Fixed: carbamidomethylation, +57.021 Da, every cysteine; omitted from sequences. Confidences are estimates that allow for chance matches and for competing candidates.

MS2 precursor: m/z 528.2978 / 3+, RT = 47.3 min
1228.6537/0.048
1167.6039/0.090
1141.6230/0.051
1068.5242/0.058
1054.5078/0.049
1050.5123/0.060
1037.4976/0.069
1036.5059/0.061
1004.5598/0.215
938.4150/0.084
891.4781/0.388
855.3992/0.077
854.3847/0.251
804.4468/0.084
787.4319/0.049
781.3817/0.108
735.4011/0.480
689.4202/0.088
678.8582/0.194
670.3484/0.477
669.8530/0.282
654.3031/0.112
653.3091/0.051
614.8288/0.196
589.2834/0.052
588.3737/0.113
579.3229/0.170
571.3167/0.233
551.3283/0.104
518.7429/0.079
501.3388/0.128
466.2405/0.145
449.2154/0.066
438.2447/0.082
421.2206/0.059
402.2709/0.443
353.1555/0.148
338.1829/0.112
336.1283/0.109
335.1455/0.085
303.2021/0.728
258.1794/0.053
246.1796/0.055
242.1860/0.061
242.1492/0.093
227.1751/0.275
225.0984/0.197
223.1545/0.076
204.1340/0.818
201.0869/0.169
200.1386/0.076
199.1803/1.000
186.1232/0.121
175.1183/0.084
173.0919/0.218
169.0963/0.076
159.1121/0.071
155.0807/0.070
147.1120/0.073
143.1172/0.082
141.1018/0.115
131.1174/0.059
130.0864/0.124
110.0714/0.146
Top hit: none found

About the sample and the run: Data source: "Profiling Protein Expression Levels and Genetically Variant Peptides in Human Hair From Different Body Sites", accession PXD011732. The material is from Homo sapiens. Proteins were subjected to digestion with trypsin. Data were collected with HCD fragmentation on Q Exactive.